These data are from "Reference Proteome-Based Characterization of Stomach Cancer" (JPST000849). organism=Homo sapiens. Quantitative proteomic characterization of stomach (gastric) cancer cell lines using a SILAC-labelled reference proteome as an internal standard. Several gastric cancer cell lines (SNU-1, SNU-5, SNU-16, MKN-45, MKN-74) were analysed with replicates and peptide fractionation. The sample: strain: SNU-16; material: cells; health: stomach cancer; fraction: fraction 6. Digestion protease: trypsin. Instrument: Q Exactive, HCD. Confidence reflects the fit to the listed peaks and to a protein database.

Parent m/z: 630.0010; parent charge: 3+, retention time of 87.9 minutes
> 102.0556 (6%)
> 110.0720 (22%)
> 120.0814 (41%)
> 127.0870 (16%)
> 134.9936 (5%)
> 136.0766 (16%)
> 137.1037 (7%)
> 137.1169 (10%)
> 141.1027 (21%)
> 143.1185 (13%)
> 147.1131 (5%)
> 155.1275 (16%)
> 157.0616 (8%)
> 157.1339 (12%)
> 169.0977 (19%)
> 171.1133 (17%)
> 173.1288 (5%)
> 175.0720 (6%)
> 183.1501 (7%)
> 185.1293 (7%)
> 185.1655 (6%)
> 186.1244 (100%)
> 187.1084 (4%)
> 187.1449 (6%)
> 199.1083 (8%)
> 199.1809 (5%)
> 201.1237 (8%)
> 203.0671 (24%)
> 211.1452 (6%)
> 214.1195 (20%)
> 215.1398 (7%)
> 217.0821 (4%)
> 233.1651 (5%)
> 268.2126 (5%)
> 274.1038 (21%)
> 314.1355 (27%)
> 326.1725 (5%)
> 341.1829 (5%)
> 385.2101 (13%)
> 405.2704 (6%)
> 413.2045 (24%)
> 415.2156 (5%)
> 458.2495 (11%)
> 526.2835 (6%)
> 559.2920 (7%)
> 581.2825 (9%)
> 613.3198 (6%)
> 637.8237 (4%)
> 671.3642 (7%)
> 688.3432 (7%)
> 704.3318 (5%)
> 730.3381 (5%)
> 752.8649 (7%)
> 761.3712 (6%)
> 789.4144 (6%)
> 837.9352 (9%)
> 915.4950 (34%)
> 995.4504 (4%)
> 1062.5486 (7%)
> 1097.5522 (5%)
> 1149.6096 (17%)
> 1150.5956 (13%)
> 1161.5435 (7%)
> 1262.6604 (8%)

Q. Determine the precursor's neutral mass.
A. Taking the proton mass 1.00728 off the m/z and then multiplying by 3 gives 1886.981 Da.

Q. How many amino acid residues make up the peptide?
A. It contains 16 residues.

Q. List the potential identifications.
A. NVPTDVLSFPFHEHLK[Label:13C(6)15N(2)], near certain

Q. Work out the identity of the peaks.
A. 155.1275 y1 +K[Label:13C(6)15N(2)] | 268.2126 y2 +L | 405.2704 y3 +H | 671.3642 y5 +HE | 915.4950 y7 +PF | 458.2495 y7^2+ | 1062.5486 y8 +F | 1149.6096 y9 +S | 1262.6604 y10 +L | 789.4144 y13^2+ +TDV | 837.9352 y14^2+ +P | 214.1195 b2 +NV | 137.1169 y1-18 | 186.1244 a2 | 171.1133 internal PT-28 | 173.1288 internal LS-28 | 199.1083 internal PT | 201.1237 internal LS | 217.0821 internal TD | 314.1355 internal PTD | 413.2045 internal VPTD | 526.2835 internal PTDVL | 613.3198 internal PTDVLS | 761.3712 internal PFHEHL | 102.0556 E immonium | 110.0720 H immonium | 120.0814 F immonium

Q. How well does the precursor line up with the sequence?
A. +2.2 ppm, based on a calculated m/z of 629.9996.

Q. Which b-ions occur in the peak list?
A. b2.

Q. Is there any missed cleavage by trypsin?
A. Missed cleavages: none.

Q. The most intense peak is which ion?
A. The m/z 186.1244 peak is a2, meaning the first 2 residues (NV), charge 1+, minus CO.